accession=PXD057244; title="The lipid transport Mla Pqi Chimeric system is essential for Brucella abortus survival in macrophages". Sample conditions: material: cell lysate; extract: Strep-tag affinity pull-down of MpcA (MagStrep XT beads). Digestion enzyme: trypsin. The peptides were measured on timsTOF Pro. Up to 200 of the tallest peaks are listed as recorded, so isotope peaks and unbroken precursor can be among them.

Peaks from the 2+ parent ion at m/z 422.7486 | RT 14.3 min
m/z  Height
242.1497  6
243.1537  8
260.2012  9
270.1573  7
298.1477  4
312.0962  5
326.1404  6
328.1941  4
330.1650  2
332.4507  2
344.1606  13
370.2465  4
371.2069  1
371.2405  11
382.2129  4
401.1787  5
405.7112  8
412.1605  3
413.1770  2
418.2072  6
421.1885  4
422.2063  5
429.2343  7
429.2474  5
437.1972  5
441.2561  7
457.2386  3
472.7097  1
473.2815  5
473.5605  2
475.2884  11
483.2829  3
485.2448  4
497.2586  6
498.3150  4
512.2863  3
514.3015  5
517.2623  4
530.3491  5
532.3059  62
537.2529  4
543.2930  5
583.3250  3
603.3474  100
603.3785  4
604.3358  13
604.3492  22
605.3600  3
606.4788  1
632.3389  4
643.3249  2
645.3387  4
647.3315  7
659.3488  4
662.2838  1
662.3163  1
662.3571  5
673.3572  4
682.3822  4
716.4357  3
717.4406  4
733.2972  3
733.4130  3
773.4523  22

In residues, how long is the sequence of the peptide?
Length: 9 residues.

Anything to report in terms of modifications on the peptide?
None.

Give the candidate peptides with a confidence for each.
AGIAGSQIK (firm, 99%)

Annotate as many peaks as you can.
y2 +IK 260.2012 | y4 +SQ 475.2884 | y5 +G 532.3059 | y6 +A 603.3474 | y7 +I 716.4357 | y8 +G 773.4523 | b3 +AGI 242.1497 | b6 +AGS 457.2386 | y3-H2O 370.2465 | y5-H2O 514.3015 | a6 429.2474 | y6 M+1 604.3492

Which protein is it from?
25 kDa outer-membrane immunogenic protein (omp25, Q44664), residues 136 to 144.

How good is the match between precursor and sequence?
Compared with the calculated m/z (422.7480), the error amounts to +1.5 ppm.

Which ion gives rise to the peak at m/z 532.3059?
It is y5 at m/z 532.3059: the last 5 residues (GSQIK), charge 1+.